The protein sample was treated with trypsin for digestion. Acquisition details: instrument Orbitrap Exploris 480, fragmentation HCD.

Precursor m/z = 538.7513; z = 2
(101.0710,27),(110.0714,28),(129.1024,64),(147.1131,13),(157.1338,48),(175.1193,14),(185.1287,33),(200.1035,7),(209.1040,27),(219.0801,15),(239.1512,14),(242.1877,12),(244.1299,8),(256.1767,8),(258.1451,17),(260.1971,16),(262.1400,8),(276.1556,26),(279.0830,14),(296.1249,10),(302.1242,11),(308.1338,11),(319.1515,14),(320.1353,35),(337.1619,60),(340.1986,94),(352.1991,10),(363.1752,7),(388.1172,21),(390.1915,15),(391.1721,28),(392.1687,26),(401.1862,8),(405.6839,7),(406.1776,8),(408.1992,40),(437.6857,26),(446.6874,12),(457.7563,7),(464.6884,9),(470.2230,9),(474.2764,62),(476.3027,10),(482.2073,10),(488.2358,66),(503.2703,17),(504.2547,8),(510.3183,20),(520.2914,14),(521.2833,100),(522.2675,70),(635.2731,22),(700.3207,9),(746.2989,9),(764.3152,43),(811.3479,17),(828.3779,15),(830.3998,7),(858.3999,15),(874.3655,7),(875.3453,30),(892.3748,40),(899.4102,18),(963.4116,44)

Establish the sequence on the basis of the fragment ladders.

Precursor at m/z 538.7513 and 2+, hence neutral mass 1075.488 Da.

y series, read from the C-terminus, starting from water plus a proton (19.018):
y1 147.1131: +128.0953 = K
y2 276.1556: +129.0425 = E
y4 488.2358: +212.0802 = possibly D + P (order not shown)
y5 635.2731: +147.0373 = M(+15.99)
y6 764.3152: +129.0421 = E
y7 892.3748: +128.0596 = Q
y8 963.4116: +71.0368 = A
Beyond the last y ion, up to the whole peptide (MH+): 113.08 = L/I

Reading, N- to C-terminus: LAQEM[+15.9949](212.0802 Da)EK (unresolved stretches are given as masses). Mass does not tell L from I, so L stands for either.

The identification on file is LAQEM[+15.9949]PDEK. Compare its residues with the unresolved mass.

The gap of 212.0802 is PD, calculated 212.080.
The peptide's calculated mass is 1075.486 Da.

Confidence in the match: 0.99
Labelled peaks: 147.1131 -> y1, 276.1556 -> y2, 488.2358 -> y4, 635.2731 -> y5, 764.3152 -> y6, 892.3748 -> y7, 446.6874 -> y7 2+, 963.4116 -> y8, 482.2073 -> y8 2+, 185.1287 -> b2, 129.1024 -> y1-H2O, 258.1451 -> y2-H2O, 470.2230 -> y4-H2O, 700.3207 -> y6-CH4SO, 746.2989 -> y6-H2O, 828.3779 -> y7-CH4SO, 874.3655 -> y7-H2O, 875.3453 -> y7-NH3, 437.6857 -> y7-H2O 2+, 899.4102 -> y8-CH4SO, 157.1338 -> a2, 101.0710 -> imm(Q)